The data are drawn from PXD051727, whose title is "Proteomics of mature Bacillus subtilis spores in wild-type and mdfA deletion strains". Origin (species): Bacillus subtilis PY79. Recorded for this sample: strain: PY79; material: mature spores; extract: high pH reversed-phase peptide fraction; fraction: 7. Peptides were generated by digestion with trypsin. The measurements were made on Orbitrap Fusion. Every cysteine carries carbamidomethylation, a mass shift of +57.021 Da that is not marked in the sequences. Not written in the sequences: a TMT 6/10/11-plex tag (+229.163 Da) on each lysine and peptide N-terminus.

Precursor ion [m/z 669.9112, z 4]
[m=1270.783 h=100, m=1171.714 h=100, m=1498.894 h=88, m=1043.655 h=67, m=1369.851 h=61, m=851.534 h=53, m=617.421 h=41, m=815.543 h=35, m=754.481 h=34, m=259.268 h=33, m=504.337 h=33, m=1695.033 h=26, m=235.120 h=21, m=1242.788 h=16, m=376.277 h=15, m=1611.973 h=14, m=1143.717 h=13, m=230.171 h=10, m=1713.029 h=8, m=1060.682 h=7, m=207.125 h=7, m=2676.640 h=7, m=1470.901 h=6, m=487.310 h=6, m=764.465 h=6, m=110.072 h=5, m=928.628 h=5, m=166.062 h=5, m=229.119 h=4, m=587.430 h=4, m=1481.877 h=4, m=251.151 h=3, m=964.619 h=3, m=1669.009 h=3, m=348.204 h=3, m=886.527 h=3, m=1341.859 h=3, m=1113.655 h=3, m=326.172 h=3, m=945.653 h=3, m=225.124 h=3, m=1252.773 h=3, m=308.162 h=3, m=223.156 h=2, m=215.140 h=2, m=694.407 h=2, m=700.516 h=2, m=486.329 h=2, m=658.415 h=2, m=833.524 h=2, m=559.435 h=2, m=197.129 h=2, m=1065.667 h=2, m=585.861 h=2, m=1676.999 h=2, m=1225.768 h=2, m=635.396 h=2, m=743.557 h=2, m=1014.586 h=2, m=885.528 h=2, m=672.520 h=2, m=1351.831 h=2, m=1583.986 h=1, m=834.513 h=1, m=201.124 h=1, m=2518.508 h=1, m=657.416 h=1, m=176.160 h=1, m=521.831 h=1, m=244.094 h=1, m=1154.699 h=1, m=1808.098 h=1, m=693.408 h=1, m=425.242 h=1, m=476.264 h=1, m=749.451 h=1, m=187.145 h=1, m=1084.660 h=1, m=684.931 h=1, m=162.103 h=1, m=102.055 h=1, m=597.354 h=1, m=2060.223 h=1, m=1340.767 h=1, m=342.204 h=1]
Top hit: KLDLDQVVELTLPHLQK [99%]
Modifications: only the fixed ones; Monoisotopic mass: 2675.6194 Da; Error: -1.4 ppm; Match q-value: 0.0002; Protein: Glutamate--tRNA ligase (gltX, P22250); Residues: 331-347; Measured neutral mass: 2675.616 Da; Stretches of unproven order: none
Matched peaks: [(102.055, "imm E"), (110.072, "imm H"), (187.145, "int LT-CO"), (197.129, "int LT-H2O"), (201.124, "int LD-CO"), (207.125, "int PH-CO"), (215.140, "int LT"), (223.156, "int HL-CO"), (229.119, "int LD"), (230.171, "intact tag"), (235.120, "int PH"), (244.094, "int DQ"), (251.151, "int HL"), (342.204, "int LDL"), (348.204, "int LPH"), (376.277, "y1"), (476.264, "int PHLQ"), (486.329, "y2-H2O"), (487.310, "y2-NH3"), (504.337, "y2"), (559.435, "a1"), (587.430, "b1"), (617.421, "y3"), (672.520, "a2"), (700.516, "b2"), (754.481, "y4"), (815.543, "b3"), (834.513, "y5-NH3"), (851.534, "y5"), (928.628, "b4"), (964.619, "y6"), (1043.655, "b5"), (1065.667, "y7"), (1143.717, "a6"), (1171.714, "b6"), (1242.788, "a7"), (1252.773, "b7-H2O"), (1270.783, "b7"), (1341.859, "a8"), (1351.831, "b8-H2O"), (1369.851, "b8"), (1470.901, "a9"), (1481.877, "b9-NH3"), (1498.894, "b9"), (1583.986, "a10"), (1611.973, "b10"), (1713.029, "b11"), (1808.098, "b12-H2O"), (2060.223, "b14"), (2676.640, "p")]